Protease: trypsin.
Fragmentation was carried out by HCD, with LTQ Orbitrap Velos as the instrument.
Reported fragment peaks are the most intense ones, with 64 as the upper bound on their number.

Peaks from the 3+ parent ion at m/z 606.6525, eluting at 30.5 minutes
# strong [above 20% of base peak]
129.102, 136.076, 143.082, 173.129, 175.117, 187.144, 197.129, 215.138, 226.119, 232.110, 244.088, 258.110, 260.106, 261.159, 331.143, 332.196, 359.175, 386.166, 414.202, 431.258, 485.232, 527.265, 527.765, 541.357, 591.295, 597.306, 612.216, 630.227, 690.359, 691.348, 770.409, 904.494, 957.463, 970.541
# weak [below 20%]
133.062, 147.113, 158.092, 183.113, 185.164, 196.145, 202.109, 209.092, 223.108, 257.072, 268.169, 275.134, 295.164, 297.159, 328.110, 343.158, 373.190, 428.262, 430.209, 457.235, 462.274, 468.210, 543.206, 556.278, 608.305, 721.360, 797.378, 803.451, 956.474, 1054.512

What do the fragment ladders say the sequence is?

Precursor at m/z 606.6525 and 3+, hence neutral mass 1816.936 Da.

y series (read from the C-terminus; start 19.018, water plus a proton):
y1 147.113: +128.095 = K
y2 261.159: +114.046 = N
y3 332.196: +71.037 = A
y4 431.258: +99.062 = V
y5 591.295: +160.037 = C(+57.02)
y6 690.359: +99.064 = V
y7 803.451: +113.092 = L/I
y8 904.494: +101.043 = T
MH+ minus the last y ion: 913.45 = a stretch that the mass alone does not identify

b series, reading in from the N-terminus, initial value a proton (1.007):
b2 143.082: +142.075 = maybe A + A
b3 258.110: +115.028 = D
b4 386.166: +128.056 = Q
b5 485.232: +99.066 = V
b6 556.278: +71.046 = A

Given the precursor mass, the b ion at 556.278 and the y ion at 904.494 break bonds that are 358.18 apart: a stretch that the mass alone does not identify

So far the sequence reads {142.075}DQVA{358.18}TLVC[+57.0215]VANK, with masses in place of the unread parts. Mass does not tell L from I, so L stands for either.

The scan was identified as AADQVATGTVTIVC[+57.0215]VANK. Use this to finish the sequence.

Gap 142.075 -> AA (142.074)
Gap 358.18 -> TGTV (358.185)
The peptide's calculated mass is 1816.935 Da.

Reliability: almost certain, 99%
Ions assigned: 129.102 y1-H2O; 143.082 b2; 147.113 y1; 258.110 b3; 261.159 y2; 331.143 internal C[+57.0215]VA; 332.196 y3; 359.175 internal VC[+57.0215]V; 373.190 internal IVC[+57.0215]; 386.166 b4; 414.202 internal ADQV; 431.258 y4; 468.210 b5-NH3; 485.232 b5; 556.278 b6; 591.295 y5; 690.359 y6; 797.378 b9-H2O; 803.451 y7; 904.494 y8